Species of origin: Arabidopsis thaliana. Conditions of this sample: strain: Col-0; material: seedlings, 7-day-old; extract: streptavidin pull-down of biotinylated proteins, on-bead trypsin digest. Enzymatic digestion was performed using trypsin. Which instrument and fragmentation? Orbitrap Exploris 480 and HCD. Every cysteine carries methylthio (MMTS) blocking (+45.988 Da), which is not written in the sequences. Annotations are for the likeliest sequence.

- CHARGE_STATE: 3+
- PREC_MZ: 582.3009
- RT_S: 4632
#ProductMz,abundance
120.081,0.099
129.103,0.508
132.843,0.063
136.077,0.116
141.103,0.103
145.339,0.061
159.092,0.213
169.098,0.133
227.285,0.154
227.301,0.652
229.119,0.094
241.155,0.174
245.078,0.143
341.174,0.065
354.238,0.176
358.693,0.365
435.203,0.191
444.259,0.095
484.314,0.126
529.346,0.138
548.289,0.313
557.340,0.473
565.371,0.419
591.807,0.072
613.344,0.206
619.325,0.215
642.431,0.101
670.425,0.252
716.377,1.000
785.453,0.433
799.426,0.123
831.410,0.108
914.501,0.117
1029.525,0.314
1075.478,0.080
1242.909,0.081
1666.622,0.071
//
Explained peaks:
PA-CO internal 141.103
PA internal 169.098
LN[+0.9840] internal 229.119
N[+0.9840]E internal 245.078
y6²⁺ 358.693
y3 435.203
b4 444.259
a5 529.346
y4 548.289
b5 557.340
y5 619.325
a6 642.431
b6 670.425
y6 716.377
b7 785.453
y7 831.410
b8 914.501
b9 1029.525
y9 1075.478
Peptide: RLSSLLN[+0.9840]EDPAIMER
Chance of being right: 99%
Close rivals: -
Modifications: deamidation on N7 | Formula: C73H125N21O26S | Precursor mass error: -1.0 ppm | Matched intensity: 58% | Cleavages seen: 9 of 14 | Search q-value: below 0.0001 | Stretches of unproven order: R1-S4, M13-R15